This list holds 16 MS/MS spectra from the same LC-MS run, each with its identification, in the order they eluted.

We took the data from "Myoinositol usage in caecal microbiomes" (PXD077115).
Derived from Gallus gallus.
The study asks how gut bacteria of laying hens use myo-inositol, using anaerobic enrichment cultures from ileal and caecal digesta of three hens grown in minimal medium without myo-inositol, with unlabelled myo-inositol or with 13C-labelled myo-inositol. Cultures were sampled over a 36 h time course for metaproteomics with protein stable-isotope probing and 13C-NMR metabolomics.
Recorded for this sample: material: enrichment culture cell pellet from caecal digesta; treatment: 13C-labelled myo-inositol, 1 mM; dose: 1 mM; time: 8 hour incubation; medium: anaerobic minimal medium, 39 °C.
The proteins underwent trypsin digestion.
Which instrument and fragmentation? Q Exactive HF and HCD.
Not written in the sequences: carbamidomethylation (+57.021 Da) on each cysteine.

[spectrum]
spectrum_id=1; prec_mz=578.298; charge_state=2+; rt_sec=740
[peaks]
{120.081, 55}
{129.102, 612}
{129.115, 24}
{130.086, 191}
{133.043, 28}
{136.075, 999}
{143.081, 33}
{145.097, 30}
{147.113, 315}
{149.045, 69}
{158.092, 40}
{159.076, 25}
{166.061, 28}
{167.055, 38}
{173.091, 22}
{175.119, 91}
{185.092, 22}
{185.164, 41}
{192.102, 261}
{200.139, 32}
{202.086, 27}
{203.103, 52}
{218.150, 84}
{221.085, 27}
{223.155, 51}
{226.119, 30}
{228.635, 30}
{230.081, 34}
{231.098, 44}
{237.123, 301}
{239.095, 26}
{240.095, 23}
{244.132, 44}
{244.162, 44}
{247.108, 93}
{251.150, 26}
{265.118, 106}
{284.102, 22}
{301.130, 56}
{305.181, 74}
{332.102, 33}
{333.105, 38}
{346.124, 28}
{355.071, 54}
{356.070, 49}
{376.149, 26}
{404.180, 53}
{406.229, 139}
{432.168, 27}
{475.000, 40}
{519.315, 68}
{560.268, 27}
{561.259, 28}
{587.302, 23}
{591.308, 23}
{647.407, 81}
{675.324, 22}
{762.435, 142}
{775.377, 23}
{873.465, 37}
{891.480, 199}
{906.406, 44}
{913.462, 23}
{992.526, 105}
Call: YTEDKITSAK - 99%
Fragment ions:
immonium Y 136.075
y1-H2O 129.102
y1 147.113
a2 237.123
y8 891.480
y1-NH3 130.086
y7 762.435
y4 406.229
b2 265.118
y9 992.526
b2-H2O 247.108
y2 218.150
y6 647.407
y3 305.181
y5 519.315
internal TE-CO 203.103
internal TE 231.098
y8-H2O 873.465
y2-H2O 200.139
internal TED 346.124
b3-H2O 376.149
internal SA 159.076

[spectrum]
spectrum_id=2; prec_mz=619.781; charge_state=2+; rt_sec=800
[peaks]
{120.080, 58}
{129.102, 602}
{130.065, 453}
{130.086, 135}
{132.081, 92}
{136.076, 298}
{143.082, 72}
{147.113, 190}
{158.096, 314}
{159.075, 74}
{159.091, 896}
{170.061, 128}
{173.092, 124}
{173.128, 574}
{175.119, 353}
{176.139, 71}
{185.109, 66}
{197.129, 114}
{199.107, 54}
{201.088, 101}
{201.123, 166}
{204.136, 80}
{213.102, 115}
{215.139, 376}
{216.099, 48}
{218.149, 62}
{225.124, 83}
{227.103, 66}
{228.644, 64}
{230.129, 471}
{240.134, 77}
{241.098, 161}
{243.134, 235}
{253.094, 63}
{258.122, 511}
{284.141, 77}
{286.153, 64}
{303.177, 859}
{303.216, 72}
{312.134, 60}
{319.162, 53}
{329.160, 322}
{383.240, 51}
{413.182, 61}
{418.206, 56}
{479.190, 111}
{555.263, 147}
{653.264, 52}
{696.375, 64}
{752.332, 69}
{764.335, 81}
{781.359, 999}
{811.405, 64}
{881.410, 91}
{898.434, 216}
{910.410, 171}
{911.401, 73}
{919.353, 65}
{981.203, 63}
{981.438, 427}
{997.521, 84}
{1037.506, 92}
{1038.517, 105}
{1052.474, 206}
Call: WAAEPEHDQR - 99%
Fragment ions:
y6 781.359
immonium W 159.091
y2 303.177
b2 258.122
a2 230.129
y8 981.438
y1 175.119
b3 329.160
y9 1052.474
internal AE-CO 173.092
internal PEHD 479.190
internal AE 201.088
y6-NH3 764.335
internal AA 143.082
internal EP 227.103
y2-NH3 286.153
internal HD 253.094
y3 418.206
internal EP-CO 199.107

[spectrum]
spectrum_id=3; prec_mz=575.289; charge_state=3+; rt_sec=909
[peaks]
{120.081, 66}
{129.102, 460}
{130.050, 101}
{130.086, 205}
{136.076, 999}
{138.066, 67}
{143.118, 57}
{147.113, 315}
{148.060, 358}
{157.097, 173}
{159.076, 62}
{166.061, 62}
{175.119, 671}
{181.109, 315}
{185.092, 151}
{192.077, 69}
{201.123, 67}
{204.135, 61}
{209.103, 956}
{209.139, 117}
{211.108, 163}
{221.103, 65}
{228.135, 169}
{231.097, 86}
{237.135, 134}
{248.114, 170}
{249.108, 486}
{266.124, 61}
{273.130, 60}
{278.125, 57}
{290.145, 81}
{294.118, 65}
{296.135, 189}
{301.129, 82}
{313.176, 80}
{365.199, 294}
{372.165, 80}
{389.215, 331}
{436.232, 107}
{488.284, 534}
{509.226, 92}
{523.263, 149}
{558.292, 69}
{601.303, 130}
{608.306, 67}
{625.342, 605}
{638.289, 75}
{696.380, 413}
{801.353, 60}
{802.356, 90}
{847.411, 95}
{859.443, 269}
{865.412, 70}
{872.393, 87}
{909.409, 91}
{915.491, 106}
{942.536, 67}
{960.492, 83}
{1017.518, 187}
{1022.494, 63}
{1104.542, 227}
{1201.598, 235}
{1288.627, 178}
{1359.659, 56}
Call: VQHASPSGTYAHVVDR - 99%
Fragment ions:
immonium Y 136.076
internal HA 209.103
y1 175.119
y5 625.342
y4 488.284
y6 696.380
y3 389.215
internal HA-CO 181.109
b3 365.199
y7 859.443
y11 1201.598
y10 1104.542
internal HAS 296.135
y9 1017.518
y12 1288.627
internal SP-CO 157.097
b2 228.135
b2-NH3 211.108
internal SP 185.092
b5 523.263
internal HV 237.135
y11²⁺ 601.303
internal HV-CO 209.139
b4 436.232
b9-H2O 847.411
y8 960.492
y2 290.145
internal YAH 372.165
y5²⁺ 313.176
b9 865.412
internal AS 159.076
internal QH 266.124
internal HAS-H2O 278.125
y13 1359.659

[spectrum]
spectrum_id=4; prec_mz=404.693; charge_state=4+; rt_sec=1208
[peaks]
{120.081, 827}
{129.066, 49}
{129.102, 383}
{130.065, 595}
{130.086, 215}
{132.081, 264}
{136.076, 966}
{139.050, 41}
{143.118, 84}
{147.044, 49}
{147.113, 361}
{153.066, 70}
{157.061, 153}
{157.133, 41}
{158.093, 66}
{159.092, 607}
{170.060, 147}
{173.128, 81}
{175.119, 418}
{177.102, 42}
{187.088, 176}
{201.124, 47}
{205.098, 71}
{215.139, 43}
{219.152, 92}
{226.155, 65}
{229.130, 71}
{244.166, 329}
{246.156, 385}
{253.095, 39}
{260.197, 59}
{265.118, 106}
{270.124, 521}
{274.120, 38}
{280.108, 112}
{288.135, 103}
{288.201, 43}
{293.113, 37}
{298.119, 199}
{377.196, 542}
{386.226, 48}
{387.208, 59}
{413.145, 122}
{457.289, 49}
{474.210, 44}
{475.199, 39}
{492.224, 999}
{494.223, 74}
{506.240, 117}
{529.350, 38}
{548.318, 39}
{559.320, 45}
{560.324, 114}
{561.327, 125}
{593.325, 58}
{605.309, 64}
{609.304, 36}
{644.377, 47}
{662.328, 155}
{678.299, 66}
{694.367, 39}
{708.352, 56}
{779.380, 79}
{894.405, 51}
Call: YEDHRLEGADWPK - 90%
Fragment ions:
b8-NH3²⁺ 492.224
immonium Y 136.076
immonium W 159.092
y1-H2O 129.102
y1 147.113
y2 244.166
y1-NH3 130.086
y11²⁺ 662.328
a2 265.118
b11-NH3²⁺ 678.299
y2-H2O 226.155
b2 293.113

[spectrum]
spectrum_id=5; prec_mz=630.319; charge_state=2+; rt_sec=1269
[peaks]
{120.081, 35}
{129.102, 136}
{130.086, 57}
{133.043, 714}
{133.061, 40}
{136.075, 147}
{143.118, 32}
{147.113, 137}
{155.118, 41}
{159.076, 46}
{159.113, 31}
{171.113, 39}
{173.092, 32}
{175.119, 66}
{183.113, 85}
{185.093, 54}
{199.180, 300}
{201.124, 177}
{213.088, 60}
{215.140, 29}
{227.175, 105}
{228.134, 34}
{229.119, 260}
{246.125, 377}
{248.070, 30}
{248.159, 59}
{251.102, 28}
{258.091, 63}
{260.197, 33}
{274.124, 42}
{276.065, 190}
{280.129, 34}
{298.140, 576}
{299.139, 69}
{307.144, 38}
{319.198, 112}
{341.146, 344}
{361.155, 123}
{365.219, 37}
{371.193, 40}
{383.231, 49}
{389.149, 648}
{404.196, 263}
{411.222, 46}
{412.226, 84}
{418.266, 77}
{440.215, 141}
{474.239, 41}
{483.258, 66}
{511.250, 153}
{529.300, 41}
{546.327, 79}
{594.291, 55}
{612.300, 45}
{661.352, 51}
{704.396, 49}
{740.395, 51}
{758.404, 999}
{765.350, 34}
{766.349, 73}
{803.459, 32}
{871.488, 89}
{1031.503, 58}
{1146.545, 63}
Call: IDCIPDQVATK - 99%
Fragment ions:
y7 758.404
immonium C(cam) 133.043
b3 389.149
internal PDQ 341.146
b2 229.119
a2 201.124
internal PDQVA 511.250
internal PDQV 440.215
y1 147.113
y1-H2O 129.102
a3 361.155
y3 319.198
y8 871.488
y5 546.327
y4 418.266
y10 1146.545
y2 248.159
y1-NH3 130.086
y7-H2O 740.395
y6 661.352
internal PDQVAT 612.300
y5-NH3 529.300
y7-NH3²⁺ 371.193

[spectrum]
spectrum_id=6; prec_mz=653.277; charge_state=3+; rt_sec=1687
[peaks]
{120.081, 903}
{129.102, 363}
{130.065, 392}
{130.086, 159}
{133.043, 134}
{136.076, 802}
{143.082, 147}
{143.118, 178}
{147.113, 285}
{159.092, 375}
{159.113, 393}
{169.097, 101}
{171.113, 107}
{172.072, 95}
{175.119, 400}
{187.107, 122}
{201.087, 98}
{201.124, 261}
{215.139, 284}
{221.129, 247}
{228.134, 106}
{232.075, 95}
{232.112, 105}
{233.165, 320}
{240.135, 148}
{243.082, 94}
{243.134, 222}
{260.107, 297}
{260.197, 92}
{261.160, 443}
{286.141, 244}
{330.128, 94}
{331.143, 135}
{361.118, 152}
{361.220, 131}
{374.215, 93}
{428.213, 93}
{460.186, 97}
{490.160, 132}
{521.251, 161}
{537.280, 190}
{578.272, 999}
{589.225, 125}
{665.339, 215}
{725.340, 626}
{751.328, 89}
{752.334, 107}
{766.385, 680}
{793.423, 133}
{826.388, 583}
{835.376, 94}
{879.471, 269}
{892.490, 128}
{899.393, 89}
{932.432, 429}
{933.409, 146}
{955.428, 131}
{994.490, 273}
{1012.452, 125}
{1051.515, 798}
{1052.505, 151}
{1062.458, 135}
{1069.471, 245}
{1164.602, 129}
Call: VCAEEWNGGETFGCSVR - 99%
Fragment ions:
y5 578.272
immonium F 120.081
y6 725.340
y7 826.388
y1 175.119
immonium W 159.092
b2 260.107
y10 1069.471
y4 521.251
internal CAE 361.118
b3 331.143
immonium C(cam) 133.043
internal CAEE 490.160
y3 361.220
y8 955.428
b5 589.225
y9 1012.452
a2 232.112
b4 460.186
internal AEE 330.128

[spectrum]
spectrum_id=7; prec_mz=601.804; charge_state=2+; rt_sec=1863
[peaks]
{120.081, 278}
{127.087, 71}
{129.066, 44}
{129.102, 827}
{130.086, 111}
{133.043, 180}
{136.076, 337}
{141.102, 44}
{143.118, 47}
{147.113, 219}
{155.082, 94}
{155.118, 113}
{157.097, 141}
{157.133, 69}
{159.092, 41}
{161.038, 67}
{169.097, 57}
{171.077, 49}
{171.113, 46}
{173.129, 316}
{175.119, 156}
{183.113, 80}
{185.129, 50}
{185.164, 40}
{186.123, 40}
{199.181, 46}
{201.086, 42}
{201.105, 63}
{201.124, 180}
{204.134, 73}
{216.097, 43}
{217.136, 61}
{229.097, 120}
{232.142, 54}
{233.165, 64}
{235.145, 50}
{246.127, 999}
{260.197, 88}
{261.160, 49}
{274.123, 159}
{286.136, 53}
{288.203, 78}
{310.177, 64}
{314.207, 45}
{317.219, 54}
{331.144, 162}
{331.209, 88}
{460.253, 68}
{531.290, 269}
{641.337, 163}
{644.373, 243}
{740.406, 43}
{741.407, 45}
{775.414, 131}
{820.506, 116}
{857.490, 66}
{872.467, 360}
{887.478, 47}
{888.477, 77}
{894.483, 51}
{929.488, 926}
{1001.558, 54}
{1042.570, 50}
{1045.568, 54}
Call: CLGPMLAEVGR - 99%
Fragment ions:
a2 246.127
y9 929.488
internal VG-CO 129.102
y8 872.467
y5 531.290
y6 644.373
a1 133.043
b3 331.144
b2 274.123
y1 175.119
internal VG 157.097
y7 775.414
internal GP 155.082
y3 331.209
internal GP-CO 127.087
internal LA-CO 157.133
y4 460.253
y2 232.142
internal LA 185.129
y10 1042.570
internal LG-CO 143.118
internal LG 171.113
internal AE 201.086
Apparently also in the isolation window: SILFVPNSAPR [z=2] - b2 201.124, b3 314.207, y6 641.337, y7 740.406, y8 887.478

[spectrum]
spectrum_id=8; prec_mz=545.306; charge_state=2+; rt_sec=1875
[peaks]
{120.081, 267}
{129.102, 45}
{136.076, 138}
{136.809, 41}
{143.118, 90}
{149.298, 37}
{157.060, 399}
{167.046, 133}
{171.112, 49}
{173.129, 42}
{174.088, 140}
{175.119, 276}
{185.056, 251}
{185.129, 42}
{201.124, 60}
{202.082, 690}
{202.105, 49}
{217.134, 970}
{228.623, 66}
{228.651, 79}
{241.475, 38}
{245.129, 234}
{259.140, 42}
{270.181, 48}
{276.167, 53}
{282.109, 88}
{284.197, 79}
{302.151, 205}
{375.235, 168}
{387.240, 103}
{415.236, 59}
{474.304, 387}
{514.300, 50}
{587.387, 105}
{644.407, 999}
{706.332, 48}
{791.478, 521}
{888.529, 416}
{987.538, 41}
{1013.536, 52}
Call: SNPFGIVVTR - 99%
Fragment ions:
y6 644.407
internal PF-CO 217.134
b2 202.082
y7 791.478
y8 888.529
y4 474.304
y1 175.119
immonium F 120.081
b2-NH3 185.056
internal PF 245.129
internal PFG 302.151
y3 375.235
a2 174.088
y5 587.387
y7-H2O²⁺ 387.240
internal GI-CO 143.118
b3-NH3 282.109
internal VT 201.124
internal PFGI 415.236
y2 276.167
internal PFGIV 514.300
internal GI 171.112
internal GIV 270.181
internal VT-CO 173.129
y2-NH3 259.140

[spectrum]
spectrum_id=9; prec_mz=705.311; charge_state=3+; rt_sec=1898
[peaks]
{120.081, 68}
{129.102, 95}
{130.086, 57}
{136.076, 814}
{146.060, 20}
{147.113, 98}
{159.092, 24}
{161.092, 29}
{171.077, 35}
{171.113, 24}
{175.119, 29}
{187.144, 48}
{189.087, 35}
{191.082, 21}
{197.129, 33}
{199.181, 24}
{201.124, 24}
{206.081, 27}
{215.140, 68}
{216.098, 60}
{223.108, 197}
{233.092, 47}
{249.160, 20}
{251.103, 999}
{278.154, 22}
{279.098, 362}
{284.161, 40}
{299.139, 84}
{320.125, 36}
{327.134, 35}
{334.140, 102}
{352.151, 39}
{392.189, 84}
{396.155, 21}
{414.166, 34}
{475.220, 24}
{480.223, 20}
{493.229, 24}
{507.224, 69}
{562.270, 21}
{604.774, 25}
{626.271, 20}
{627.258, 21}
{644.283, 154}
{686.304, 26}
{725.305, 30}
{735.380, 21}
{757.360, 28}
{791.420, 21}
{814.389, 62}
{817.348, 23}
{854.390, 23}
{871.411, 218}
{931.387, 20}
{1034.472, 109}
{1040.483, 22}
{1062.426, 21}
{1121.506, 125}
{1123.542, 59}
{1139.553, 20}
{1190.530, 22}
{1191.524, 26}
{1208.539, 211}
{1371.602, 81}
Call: DYLTSYYSSYGGIHDNMK - 99%
Fragment ions:
a2 251.103
immonium Y 136.076
b2 279.098
y8 871.411
y11 1208.539
y5 644.283
y10 1121.506
y9 1034.472
internal TSY-H2O 334.140
y1 147.113
y1-H2O 129.102
internal YY-CO 299.139
y12 1371.602
y4 507.224
internal LT 215.140
y7 814.389
y1-NH3 130.086
internal LT-CO 187.144
internal TSY 352.151
internal TS 189.087
internal YY 327.134
internal TS-H2O 171.077
internal SYY 414.166
internal LT-H2O 197.129
internal TS-CO 161.092
y6 757.360
y11-H2O iso1 1191.524
y12²⁺ 686.304
y11²⁺ 604.774
b4 493.229
b4-H2O 475.220
internal GI 171.113
y8-NH3 854.390
y2 278.154
y11-H2O 1190.530
y5-NH3 627.258
internal SYY-H2O 396.155
internal IHDN 480.223
y5-H2O 626.271

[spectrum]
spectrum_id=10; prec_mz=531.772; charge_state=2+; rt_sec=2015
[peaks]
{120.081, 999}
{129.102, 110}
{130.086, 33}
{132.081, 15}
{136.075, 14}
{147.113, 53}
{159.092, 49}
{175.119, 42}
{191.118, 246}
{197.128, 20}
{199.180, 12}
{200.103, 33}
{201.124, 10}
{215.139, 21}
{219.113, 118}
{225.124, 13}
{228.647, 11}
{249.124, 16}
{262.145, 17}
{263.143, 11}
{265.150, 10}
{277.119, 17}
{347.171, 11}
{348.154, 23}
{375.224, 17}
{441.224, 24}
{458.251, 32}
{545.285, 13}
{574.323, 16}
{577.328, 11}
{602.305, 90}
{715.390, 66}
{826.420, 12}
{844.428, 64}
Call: AFELGSPWR - 99%
Fragment ions:
immonium F 120.081
a2 191.118
b2 219.113
y5 602.305
y6 715.390
y7 844.428
immonium W 159.092
y1 175.119
y3 458.251
y3-NH3 441.224
b3 348.154
internal FE 277.119
internal FE-CO 249.124
y4 545.285
y7-H2O 826.420

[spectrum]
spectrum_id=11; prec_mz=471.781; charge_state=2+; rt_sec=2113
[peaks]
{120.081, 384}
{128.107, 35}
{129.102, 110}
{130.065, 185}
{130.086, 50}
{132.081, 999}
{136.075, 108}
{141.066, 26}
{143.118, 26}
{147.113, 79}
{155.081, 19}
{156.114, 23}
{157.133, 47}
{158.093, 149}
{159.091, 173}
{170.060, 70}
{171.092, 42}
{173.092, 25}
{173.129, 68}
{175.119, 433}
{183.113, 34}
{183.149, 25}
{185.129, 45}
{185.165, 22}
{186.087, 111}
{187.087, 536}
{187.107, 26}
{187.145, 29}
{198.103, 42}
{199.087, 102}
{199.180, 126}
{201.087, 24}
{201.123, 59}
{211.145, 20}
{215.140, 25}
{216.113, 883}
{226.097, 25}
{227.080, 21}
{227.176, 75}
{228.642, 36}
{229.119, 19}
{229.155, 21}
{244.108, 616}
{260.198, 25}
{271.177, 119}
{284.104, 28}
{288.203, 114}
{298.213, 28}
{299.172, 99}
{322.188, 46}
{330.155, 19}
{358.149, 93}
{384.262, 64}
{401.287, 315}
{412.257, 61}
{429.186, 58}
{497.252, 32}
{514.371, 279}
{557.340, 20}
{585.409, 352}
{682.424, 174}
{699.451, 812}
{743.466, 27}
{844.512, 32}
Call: GWNAILLR - 99%
Fragment ions:
a2 216.113
y6 699.451
b2 244.108
y1 175.119
y5 585.409
y3 401.287
y4 514.371
y6-NH3 682.424
immonium W 159.091
y1-NH3 158.093
internal IL-CO 199.180
y2-NH3 271.177
y2 288.203
internal NA 186.087
internal NAI 299.172
b3 358.149
internal IL 227.176
y3-NH3 384.262
internal NAIL 412.257
b4 429.186
internal AI-CO 157.133
internal AI 185.129
internal AIL 298.213
b2-H2O 226.097
a3 330.155

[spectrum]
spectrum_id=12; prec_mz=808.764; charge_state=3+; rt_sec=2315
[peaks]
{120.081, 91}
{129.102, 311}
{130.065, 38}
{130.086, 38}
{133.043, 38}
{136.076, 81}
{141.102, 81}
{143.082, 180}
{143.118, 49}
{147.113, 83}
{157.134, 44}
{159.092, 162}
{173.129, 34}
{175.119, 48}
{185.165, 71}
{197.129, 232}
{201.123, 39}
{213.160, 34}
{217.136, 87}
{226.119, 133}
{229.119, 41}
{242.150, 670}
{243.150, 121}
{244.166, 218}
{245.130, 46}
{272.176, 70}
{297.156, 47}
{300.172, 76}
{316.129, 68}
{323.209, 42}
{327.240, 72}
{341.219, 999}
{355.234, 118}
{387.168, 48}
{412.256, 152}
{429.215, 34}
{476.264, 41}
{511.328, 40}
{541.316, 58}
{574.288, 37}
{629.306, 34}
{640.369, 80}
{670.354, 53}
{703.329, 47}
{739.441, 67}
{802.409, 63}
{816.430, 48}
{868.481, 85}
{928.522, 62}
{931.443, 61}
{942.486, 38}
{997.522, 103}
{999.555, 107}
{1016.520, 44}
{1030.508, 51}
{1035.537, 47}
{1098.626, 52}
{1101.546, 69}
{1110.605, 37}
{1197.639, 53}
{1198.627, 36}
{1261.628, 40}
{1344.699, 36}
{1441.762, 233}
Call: AAVLWEANKPFSLEEVEVAPPK - 99%
Fragment ions:
y3 341.219
b3 242.150
y1-H2O 129.102
y13 1441.762
y2 244.166
b2 143.082
immonium W 159.092
y4 412.256
b4 355.234
y9 997.522
immonium F 120.081
internal PF-CO 217.136
y8 868.481
y1 147.113
y6 640.369
internal LW 300.172
a4 327.240
internal VL-CO 185.165
internal LW-CO 272.176
internal WE 316.129
y7 739.441
b5 541.316
b6 670.354
y11 1197.639
internal WEA 387.168
internal PFSLEE 703.329
y18²⁺ 1035.537
internal PF 245.130
y3-H2O 323.209
internal EV 229.119
y5 511.328
internal SL 201.123
y17²⁺ 942.486
y1-NH3 130.086
internal PFSLE 574.288
y10 1110.605
y12 1344.699
internal SL-CO 173.129
internal VL 213.160
internal LWE 429.215

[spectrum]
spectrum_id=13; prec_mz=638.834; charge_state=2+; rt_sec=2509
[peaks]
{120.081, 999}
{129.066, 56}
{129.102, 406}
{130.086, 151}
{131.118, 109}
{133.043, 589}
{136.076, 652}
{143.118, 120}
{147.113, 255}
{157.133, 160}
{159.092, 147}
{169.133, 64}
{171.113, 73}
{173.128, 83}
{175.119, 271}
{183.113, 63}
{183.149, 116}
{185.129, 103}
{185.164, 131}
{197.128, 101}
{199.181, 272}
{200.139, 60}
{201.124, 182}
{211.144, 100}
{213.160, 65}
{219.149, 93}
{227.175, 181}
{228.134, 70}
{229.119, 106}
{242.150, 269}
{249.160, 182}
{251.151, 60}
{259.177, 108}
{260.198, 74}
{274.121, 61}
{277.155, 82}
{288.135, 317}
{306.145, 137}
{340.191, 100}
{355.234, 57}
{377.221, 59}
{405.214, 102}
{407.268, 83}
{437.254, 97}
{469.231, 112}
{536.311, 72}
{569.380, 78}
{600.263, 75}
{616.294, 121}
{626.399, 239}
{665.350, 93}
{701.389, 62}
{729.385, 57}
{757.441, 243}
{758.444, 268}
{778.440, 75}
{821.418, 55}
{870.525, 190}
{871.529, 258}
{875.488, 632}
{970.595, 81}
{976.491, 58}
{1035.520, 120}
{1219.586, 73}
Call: AGLCPLEEFLK - 99%
Fragment ions:
immonium F 120.081
y7 875.488
immonium C(cam) 133.043
y1-H2O 129.102
b3 242.150
y1 147.113
y1-NH3 130.086
y8 1035.520
internal PLEE 469.231
y5 665.350
y3 407.268
y6 778.440
y2 260.198
y4 536.311
internal PLEEFL 729.385
b2 129.066
Apparently also in the isolation window: ASFVIMGPLLAR [z=2] - y1 175.119, b3 306.145, b4 405.214, y5 569.380, y6 626.399, y7 757.441, y8 870.525

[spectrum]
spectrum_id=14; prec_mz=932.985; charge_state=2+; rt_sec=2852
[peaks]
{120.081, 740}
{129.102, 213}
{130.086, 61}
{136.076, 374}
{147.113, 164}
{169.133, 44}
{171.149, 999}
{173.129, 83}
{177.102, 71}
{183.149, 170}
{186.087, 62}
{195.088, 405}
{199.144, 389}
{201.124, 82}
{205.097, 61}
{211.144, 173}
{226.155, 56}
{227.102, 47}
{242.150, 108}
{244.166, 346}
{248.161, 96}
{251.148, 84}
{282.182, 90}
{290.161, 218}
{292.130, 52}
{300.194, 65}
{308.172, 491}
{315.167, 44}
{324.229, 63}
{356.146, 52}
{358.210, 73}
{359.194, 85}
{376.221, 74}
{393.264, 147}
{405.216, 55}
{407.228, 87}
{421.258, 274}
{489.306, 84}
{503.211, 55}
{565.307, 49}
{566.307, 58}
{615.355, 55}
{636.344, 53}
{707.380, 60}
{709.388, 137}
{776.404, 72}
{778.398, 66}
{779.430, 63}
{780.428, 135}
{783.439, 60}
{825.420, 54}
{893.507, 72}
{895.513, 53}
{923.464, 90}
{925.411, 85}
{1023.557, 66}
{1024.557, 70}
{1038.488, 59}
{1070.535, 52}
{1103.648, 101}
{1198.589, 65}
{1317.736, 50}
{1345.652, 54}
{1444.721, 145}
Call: HGLIPEEFFQFLYPK - 99%
Fragment ions:
immonium F 120.081
b3 308.172
b2 195.088
immonium Y 136.076
y2 244.166
b4 421.258
b3-H2O 290.161
y1-H2O 129.102
internal IP 211.144
internal IP-CO 183.149
y1 147.113
a4 393.264
y11 1444.721
b8 923.464
y3 407.228
b7 776.404
b10 1198.589
internal LIP 324.229
y1-NH3 130.086
y2-H2O 226.155
internal PEEF 503.211
b11 1345.652
internal PEE 356.146
b9 1070.535
internal PE 227.102

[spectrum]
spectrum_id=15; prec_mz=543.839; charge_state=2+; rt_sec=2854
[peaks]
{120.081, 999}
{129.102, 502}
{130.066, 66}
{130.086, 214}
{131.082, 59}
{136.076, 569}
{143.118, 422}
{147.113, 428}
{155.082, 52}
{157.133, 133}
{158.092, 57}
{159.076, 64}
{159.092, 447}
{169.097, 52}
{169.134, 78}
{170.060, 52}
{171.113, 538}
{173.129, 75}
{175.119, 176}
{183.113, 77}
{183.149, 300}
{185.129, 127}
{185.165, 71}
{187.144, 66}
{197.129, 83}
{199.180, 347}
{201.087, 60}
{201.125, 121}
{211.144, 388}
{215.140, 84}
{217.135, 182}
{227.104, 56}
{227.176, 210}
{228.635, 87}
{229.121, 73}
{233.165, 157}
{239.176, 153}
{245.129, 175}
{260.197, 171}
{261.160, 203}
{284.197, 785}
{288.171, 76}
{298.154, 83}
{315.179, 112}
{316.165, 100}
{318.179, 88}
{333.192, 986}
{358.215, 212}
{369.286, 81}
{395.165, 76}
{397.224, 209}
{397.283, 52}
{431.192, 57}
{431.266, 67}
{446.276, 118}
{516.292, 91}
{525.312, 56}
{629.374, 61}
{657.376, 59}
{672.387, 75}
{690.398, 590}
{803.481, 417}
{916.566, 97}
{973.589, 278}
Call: LGILFPLWK - 99%
Fragment ions:
immonium F 120.081
y2 333.192
b3 284.197
y5 690.398
b2 171.113
y1-H2O 129.102
immonium W 159.092
y1 147.113
a2 143.118
y6 803.481
internal PL 211.144
internal IL-CO 199.180
internal PL-CO 183.149
y8 973.589
y1-NH3 130.086
internal LFP 358.215
internal IL 227.176
internal PLW 397.224
internal LF 261.160
internal FP-CO 217.135
internal FP 245.129
internal LF-CO 233.165
y3 446.276
y2-H2O 315.179
y2-NH3 316.165
y7 916.566
a4 369.286
internal GILF 431.266
b4 397.283

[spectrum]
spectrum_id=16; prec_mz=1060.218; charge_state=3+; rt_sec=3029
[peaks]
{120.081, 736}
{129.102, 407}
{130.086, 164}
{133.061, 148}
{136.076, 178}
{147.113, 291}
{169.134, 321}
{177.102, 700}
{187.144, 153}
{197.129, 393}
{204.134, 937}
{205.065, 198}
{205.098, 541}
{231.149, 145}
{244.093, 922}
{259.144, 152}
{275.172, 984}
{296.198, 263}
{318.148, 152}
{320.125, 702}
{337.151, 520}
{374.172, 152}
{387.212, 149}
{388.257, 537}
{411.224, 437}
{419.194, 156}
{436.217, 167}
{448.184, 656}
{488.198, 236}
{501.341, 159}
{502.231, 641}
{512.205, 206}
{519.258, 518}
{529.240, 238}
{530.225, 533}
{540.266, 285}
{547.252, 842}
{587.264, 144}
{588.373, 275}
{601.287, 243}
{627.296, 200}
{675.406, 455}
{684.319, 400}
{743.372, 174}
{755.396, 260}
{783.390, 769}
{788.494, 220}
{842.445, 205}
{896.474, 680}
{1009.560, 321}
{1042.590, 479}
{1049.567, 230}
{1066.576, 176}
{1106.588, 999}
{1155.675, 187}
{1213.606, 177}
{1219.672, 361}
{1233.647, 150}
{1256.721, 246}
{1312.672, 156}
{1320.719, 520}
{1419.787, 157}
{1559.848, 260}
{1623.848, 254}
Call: GFDQVPVVDESGVILGM[+15.9949]VTLGNM[+15.9949]LSSLLAGK - 99%
Fragment ions:
y11 1106.588
y3 275.172
y2 204.134
internal DQ 244.093
b5 547.252
immonium F 120.081
b3 320.125
a2 177.102
b4 448.184
b2 205.098
y4 388.257
b5-NH3 530.225
y13 1320.719
a5 519.258
y11-CH4SO 1042.590
y7 675.406
internal PVVD 411.224
y1-H2O 129.102
internal VP 197.129
y12 1219.672
internal VP-CO 169.134
y1 147.113
internal PVVDE 540.266
y6 588.373
internal VPV 296.198
y16-CH4SO 1559.848
y16 1623.848
y13-CH4SO 1256.721
b5-H2O 529.240
y10 1049.567
y8 788.494
b8 842.445
internal PVVDES 627.296
internal GM[+15.9949] 205.065
y12-CH4SO 1155.675
b7 743.372
y1-NH3 130.086
y5 501.341
y14 1419.787
internal LGM[+15.9949] 318.148